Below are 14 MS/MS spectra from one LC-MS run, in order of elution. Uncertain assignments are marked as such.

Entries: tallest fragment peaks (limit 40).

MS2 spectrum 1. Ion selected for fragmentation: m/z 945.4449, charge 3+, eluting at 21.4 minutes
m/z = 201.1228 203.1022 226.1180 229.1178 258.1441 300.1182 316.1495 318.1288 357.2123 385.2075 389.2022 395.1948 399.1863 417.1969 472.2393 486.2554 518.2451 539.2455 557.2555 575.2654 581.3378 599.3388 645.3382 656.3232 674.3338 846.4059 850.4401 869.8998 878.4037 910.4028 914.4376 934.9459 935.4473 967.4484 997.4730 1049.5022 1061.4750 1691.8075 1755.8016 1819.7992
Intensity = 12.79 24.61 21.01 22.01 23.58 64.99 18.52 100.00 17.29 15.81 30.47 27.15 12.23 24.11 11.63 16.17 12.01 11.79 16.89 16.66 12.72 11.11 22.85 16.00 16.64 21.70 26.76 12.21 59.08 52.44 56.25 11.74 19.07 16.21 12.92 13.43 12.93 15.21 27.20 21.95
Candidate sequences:
#1 TTDVTGVVELPQGTEMVM(diox)PGDHITM(ox)K | speculative
#2 TTDVTGVVELPQGTEM(diox)VMPGDHITM(ox)K | speculative
Ion assignments, taking the likeliest candidate:
- 395.1948: y3
- 645.3382: y5
- 914.4376: y8
- 1819.7992: y16
- 910.4028: y16 2+
- 203.1022: b2
- 318.1288: b3
- 417.1969: b4
- 518.2451: b5
- 575.2654: b6
- 674.3338: b7
- 581.3378: y5-CH4SO
- 850.4401: y8-CH4SO
- 1755.8016: y16-CH4SO
- 878.4037: y16-CH4SO 2+
- 300.1182: b3-H2O
- 399.1863: b4-H2O
- 557.2555: b6-H2O
- 656.3232: b7-H2O
- 389.2022: a4
- 201.1228: int VT
- 226.1180: int PQ
- 229.1178: int VE
- 258.1441: int VTG
- 316.1495: int TDV
- 357.2123: int VTGV
- 385.2075: int GVVE

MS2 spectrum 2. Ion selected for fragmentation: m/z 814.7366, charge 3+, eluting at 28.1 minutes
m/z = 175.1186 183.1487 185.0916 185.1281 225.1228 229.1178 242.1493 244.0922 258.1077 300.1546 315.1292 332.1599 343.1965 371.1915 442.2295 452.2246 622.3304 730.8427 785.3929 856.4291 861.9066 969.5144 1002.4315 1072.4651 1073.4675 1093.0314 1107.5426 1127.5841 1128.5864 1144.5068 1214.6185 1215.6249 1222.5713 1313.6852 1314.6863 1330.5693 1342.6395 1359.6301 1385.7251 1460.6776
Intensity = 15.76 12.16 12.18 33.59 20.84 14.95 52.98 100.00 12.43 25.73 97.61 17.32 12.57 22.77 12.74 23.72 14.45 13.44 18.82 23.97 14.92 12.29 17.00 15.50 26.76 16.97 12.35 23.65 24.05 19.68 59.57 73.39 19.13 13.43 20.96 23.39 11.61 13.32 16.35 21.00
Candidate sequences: unidentified

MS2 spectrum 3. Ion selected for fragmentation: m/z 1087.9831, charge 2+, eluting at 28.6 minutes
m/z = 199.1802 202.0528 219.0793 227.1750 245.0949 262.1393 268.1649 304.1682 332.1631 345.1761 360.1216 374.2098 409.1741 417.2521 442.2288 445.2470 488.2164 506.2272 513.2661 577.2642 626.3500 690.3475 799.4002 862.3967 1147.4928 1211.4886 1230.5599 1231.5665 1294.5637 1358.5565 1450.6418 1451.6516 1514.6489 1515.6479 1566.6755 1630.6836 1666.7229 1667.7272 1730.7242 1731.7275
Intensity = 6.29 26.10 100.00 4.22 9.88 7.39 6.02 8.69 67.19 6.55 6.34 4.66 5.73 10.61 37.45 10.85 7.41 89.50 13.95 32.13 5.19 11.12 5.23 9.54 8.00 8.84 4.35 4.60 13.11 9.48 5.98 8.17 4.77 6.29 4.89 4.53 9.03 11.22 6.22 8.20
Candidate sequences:
#1 AM(ox)IITDGVFSM(diox)DGDIAPMDK | speculative
#2 AM(ox)IITDGVFSMDGDIAPM(diox)DK | speculative
Ion assignments, taking the likeliest candidate:
- 262.1393: y2
- 1211.4886: y11
- 1358.5565: y12
- 1514.6489: y14
- 1730.7242: y16
- 219.0793: b2
- 332.1631: b3
- 445.2470: b4
- 268.1649: b3-CH4SO
- 799.4002: b8-H2O
- 1667.7272: b16-H2O
- 304.1682: a3
- 417.2521: a4
- 374.2098: int M(ox)II
- 1515.6479: y14 isotope
- 1731.7275: y16 isotope

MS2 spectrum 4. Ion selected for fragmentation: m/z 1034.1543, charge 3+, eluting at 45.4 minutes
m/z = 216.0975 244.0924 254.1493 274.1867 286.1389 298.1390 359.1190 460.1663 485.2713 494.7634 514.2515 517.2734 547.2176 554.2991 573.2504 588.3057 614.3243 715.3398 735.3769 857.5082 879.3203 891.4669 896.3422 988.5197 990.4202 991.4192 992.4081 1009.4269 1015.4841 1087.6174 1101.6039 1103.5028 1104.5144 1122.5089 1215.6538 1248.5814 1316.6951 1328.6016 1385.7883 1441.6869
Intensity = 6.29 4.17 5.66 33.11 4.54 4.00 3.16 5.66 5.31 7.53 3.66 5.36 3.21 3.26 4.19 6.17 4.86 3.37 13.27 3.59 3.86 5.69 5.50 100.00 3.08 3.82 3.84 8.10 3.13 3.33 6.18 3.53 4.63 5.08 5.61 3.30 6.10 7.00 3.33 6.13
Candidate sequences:
#1 VGM(ox)NEEGYILTNEDMATNIPGVFAAGDVR isolated at M+1 | good
Monoisotopic mass: 3098.4325 Da
Ion assignments:
- 274.1867: y2
- 517.2734: y5
- 588.3057: y6
- 735.3769: y7
- 891.4669: y9
- 988.5197: y10
- 494.7634: y10 2+
- 1101.6039: y11
- 1215.6538: y12
- 1316.6951: y13
- 547.2176: b5
- 896.3422: b8
- 1009.4269: b9
- 1122.5089: b10
- 879.3203: b8-NH3
- 991.4192: b9-H2O
- 992.4081: b9-NH3
- 216.0975: int TN
- 244.0924: int NE
- 254.1493: int PGV
- 359.1190: int NED
- 460.1663: int TNED

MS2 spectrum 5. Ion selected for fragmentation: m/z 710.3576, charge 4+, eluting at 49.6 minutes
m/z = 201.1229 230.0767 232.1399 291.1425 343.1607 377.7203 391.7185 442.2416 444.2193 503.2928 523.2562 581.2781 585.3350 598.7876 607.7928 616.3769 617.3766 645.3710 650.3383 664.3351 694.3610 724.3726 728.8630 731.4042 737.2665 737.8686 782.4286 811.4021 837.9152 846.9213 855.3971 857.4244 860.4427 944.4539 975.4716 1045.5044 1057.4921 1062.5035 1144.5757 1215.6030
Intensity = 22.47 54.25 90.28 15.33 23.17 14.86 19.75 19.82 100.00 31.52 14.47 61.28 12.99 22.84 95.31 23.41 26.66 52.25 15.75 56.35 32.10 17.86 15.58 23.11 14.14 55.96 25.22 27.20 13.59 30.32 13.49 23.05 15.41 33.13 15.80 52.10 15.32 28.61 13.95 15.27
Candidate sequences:
#1 IRDFIHTTDDLFFAVTSYLHPDGR isolated at M+2 | firm
Monoisotopic mass: 2835.3980 Da
Ion assignments:
- 232.1399: y2
- 444.2193: y4
- 581.2781: y5
- 291.1425: y5 2+
- 694.3610: y6
- 857.4244: y7
- 944.4539: y8
- 1045.5044: y9
- 523.2562: y9 2+
- 1144.5757: y10
- 1215.6030: y11
- 645.3710: b5
- 782.4286: b6
- 391.7185: b6 2+
- 442.2416: b7 2+
- 607.7928: b10 2+
- 664.3351: b11 2+
- 737.8686: b12 2+
- 811.4021: b13 2+
- 846.9213: b14 2+
- 598.7876: b10-H2O 2+
- 728.8630: b12-H2O 2+
- 837.9152: b14-H2O 2+
- 617.3766: a5
- 201.1229: int VT

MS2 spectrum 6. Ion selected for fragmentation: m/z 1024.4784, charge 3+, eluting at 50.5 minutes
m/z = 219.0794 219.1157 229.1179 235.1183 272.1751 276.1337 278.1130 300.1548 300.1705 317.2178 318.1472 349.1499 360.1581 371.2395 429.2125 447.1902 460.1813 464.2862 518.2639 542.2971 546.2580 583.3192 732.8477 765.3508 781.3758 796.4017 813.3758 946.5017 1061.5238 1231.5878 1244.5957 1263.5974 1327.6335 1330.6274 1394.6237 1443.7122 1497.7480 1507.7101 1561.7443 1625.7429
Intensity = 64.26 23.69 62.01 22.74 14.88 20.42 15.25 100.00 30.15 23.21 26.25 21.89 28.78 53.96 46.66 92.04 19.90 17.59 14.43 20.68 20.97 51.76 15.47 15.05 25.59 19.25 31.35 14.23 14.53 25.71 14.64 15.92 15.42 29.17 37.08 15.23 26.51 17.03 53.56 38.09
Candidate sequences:
#1 DIAM(ox)VFQNYALYPHMTVYDN(deam)MAFGLK isolated at M+2 | fair
#2 DIAM(ox)VFQN(deam)YALYPHMTVYDNMAFGLK isolated at M+2 | speculative
Ion assignments, taking the likeliest candidate:
- 317.2178: y3
- 464.2862: y4
- 229.1179: b2
- 300.1548: b3
- 447.1902: b4
- 546.2580: b5
- 518.2639: a5
- 276.1337: int AFG
- 318.1472: int AM(ox)V
- 349.1499: int NYA

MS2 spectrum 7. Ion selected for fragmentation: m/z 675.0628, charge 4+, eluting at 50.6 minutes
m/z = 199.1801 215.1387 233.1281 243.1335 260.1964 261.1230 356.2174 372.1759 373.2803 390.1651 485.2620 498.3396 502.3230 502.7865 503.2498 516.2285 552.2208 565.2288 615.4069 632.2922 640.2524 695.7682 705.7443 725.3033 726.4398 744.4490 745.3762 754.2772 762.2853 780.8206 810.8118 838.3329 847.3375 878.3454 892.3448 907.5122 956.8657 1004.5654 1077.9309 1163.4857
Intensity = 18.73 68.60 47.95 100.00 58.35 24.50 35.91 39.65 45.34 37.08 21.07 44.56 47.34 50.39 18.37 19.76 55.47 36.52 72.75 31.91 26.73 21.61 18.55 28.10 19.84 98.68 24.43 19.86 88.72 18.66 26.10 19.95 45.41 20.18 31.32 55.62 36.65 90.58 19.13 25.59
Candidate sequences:
#1 GILEENFFDMSKEDPYELELLK and a calcium ion in place of two protons (+37.947 Da), position not fixed by the fragments | tentative
Ion assignments:
- 260.1964: y2
- 373.2803: y3
- 502.3230: y4
- 615.4069: y5
- 744.4490: y6
- 907.5122: y7
- 1004.5654: y8
- 502.7865: y8 2+
- 725.3033: b12 2+
- 847.3375: b14 2+
- 726.4398: y6-H2O
- 780.8206: b13-H2O 2+
- 838.3329: b14-H2O 2+
- 215.1387: int LE-CO
- 233.1281: int PY-CO
- 243.1335: int LE
- 261.1230: int PY
- 356.2174: int ILE
- 372.1759: int ELE
- 390.1651: int PYE
- 485.2620: int ELEL
- 503.2498: int PYEL
- 632.2922: int PYELE
- 745.3762: int PYELEL

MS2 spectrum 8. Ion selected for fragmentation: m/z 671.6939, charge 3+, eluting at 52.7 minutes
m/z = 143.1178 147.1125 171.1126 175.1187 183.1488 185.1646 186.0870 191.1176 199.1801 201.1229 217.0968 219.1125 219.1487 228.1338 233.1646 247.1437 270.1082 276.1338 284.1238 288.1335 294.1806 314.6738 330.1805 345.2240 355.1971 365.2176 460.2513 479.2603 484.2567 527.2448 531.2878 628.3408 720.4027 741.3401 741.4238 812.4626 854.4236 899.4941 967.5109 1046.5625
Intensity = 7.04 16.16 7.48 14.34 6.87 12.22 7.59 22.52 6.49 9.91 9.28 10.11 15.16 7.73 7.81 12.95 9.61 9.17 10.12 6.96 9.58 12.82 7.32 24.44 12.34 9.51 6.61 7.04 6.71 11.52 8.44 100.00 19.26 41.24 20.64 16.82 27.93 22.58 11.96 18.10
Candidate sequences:
#1 PSAVGDVDILFSALPADVAR | firm
Monoisotopic mass: 2012.0579 Da
Precursor mass error: +1.0 ppm
Specificity: one end was not made by the enzyme
Ion assignments:
- 175.1187: y1
- 345.2240: y3
- 460.2513: y4
- 531.2878: y5
- 628.3408: y6
- 314.6738: y6 2+
- 741.4238: y7
- 812.4626: y8
- 899.4941: y9
- 1046.5625: y10
- 355.1971: b4
- 527.2448: b6
- 741.3401: b8
- 854.4236: b9
- 967.5109: b10
- 228.1338: a3
- 143.1178: int AV-CO
- 171.1126: int AV
- 284.1238: int PAD

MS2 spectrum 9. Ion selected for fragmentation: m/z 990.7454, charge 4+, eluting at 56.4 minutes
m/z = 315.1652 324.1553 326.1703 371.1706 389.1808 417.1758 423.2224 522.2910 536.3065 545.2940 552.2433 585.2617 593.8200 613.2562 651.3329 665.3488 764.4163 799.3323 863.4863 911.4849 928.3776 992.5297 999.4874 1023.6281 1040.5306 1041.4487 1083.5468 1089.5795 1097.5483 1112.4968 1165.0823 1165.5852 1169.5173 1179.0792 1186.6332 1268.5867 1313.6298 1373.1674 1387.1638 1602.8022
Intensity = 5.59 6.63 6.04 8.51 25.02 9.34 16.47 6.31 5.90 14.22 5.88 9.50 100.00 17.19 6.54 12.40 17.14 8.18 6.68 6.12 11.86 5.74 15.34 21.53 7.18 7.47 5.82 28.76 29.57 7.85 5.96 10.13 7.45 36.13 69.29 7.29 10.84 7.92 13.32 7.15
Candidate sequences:
#1 DTTTGHWELAGVVLDRPFPVYPN(deam)GFPAEIINEFEK | speculative
#2 DTTTGHWELAGVVLDRPFPVYPNGFPAEIINEFEK isolated at M+1 | speculative
#3 DTTTGHWELAGVVLDRPFPVYPNGFPAEIIN(deam)EFEK | speculative
Ion assignments, taking the likeliest candidate:
- 423.2224: y3
- 613.2562: b6
- 799.3323: b7
- 928.3776: b8
- 1112.4968: b10
- 1169.5173: b11
- 585.2617: b11 2+
- 1268.5867: b12

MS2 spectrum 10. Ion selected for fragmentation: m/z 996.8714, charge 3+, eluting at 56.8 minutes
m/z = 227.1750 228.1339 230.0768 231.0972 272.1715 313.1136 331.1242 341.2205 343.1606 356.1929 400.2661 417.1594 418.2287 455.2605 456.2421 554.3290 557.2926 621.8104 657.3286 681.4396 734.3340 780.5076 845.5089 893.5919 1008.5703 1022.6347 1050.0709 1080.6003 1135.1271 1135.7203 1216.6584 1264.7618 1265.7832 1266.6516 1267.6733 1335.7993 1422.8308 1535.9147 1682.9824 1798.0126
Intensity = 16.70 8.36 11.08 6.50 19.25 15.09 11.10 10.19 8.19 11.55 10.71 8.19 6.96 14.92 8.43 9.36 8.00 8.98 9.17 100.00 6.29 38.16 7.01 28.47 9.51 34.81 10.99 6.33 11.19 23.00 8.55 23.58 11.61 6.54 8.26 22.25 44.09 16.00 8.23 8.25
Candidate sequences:
#1 LLNDTYGITEADFLSAELE(me)VVPALKPR | speculative
Ion assignments:
- 272.1715: y2
- 400.2661: y3
- 681.4396: y6
- 780.5076: y7
- 1022.6347: y9
- 1135.7203: y10
- 1264.7618: y11
- 1335.7993: y12
- 1422.8308: y13
- 1535.9147: y14
- 1682.9824: y15
- 1798.0126: y16
- 1050.0709: y19 2+
- 1135.1271: y21 2+
- 1216.6584: y22 2+
- 227.1750: b2
- 341.2205: b3
- 456.2421: b4
- 557.2926: b5
- 228.1339: int LN
- 230.0768: int ND
- 231.0972: int TE
- 313.1136: int NDT-H2O
- 331.1242: int NDT
- 343.1606: int LND
- 417.1594: int TEAD

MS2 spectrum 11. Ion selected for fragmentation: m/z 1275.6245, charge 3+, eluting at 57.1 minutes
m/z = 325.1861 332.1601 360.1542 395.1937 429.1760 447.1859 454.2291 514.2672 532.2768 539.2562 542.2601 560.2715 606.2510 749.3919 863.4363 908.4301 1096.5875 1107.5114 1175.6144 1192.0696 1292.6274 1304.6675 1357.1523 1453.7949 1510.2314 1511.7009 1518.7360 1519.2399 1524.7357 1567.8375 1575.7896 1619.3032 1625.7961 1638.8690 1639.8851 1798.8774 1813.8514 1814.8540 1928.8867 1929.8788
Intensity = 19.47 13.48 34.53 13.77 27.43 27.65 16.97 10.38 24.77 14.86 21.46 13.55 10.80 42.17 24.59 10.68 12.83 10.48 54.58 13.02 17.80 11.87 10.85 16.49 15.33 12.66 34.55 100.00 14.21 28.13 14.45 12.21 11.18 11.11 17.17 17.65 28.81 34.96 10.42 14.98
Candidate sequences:
#1 NLPDFSLPNLESLGLGN(deam)IDGMTGYEPSKNPLGSYGR isolated at M+1 | good
Monoisotopic mass: 3822.8411 Da
Ion assignments:
- 539.2562: y5
- 749.3919: y7
- 863.4363: y8
- 1175.6144: y11
- 1304.6675: y12
- 1524.7357: y14
- 1625.7961: y15
- 1813.8514: y17
- 1928.8867: y18
- 1107.5114: y21 2+
- 1292.6274: y25 2+
- 1357.1523: y26 2+
- 1519.2399: y29 2+
- 1575.7896: y30 2+
- 1619.3032: y31 2+
- 1798.8774: y34 2+
- 325.1861: b3
- 1510.2314: y29-H2O 2+
- 360.1542: int PDF
- 447.1859: int PDFS
- 454.2291: int PNLE
- 560.2715: int PDFSL
- 1814.8540: y17 isotope
- 1929.8788: y18 isotope

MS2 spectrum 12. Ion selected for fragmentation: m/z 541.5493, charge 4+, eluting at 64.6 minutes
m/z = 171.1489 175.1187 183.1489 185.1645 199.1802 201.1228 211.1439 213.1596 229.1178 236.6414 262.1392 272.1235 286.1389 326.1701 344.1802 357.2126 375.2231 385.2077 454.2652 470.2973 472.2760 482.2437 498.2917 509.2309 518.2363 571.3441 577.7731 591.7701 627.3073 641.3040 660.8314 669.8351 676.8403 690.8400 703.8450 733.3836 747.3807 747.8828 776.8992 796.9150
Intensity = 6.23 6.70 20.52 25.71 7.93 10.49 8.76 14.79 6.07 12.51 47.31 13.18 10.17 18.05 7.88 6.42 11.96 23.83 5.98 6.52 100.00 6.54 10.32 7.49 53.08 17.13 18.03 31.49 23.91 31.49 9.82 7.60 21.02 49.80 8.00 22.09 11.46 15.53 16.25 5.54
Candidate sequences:
#1 IVGDLISPSDFVVLVVPIDK + a potassium ion in place of a proton (+37.956 Da) (site open) | tentative
Ion assignments:
- 262.1392: y2
- 375.2231: y3
- 472.2760: y4
- 236.6414: y4 2+
- 571.3441: y5
- 733.3836: y13 2+
- 776.8992: y14 2+
- 213.1596: b2
- 385.2077: b4
- 498.2917: b5
- 357.2126: y3-H2O
- 454.2652: y4-H2O
- 185.1645: a2
- 470.2973: a5
- 183.1489: int PI-CO
- 201.1228: int IS
- 211.1439: int PI
- 229.1178: int DL
- 272.1235: int VGD
- 286.1389: int GDL
- 326.1701: int PID

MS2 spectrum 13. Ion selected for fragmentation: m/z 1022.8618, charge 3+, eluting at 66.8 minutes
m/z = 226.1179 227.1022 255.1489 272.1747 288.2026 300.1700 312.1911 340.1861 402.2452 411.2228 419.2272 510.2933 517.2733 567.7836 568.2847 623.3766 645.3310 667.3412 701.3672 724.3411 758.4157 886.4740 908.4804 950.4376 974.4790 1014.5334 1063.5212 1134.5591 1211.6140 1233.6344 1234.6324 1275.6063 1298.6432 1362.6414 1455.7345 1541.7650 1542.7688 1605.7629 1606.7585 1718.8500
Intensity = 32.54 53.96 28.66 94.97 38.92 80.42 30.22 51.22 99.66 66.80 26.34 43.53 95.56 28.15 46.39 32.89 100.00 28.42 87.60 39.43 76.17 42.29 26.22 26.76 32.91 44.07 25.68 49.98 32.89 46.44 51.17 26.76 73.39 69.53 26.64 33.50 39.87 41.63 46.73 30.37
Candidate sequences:
#1 WLYNFPEIAVILSGVSNM(ox)EQLKDNLR isolated at M+1 | good
Monoisotopic mass: 3064.5692 Da
Ion assignments:
- 288.2026: y2
- 402.2452: y3
- 517.2733: y4
- 300.1700: b2
- 724.3411: b5
- 950.4376: b7
- 1063.5212: b8
- 1134.5591: b9
- 1233.6344: b10
- 272.1747: a2
- 340.1861: int PEI
- 411.2228: int PEIA
- 510.2933: int PEIAV
- 623.3766: int PEIAVI
- 1234.6324: b10 isotope

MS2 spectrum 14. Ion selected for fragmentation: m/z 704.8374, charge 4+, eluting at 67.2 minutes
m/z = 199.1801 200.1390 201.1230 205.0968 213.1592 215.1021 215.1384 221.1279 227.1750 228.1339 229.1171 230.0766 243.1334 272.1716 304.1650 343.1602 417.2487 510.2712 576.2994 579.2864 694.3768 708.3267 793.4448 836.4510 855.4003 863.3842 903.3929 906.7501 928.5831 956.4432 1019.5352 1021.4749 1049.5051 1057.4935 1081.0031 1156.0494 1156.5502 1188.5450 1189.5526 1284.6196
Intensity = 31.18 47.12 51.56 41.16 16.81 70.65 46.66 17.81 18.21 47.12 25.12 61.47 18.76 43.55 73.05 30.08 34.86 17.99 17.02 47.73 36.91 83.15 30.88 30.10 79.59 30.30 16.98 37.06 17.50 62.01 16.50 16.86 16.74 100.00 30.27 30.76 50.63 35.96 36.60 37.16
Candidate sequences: unknown

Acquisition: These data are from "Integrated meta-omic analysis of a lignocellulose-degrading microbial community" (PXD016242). The sample: organism: SEM1b microbial consortium (Ruminiclostridium thermocellum, Coprothermobacter proteolyticus, Methanothermobacter thermautotrophicus and others); material: cells from culture; medium: spruce cellulose medium; time: 18 h. Peptides were generated by digestion with trypsin. Mass spectrometer Q Exactive, fragmentation HCD.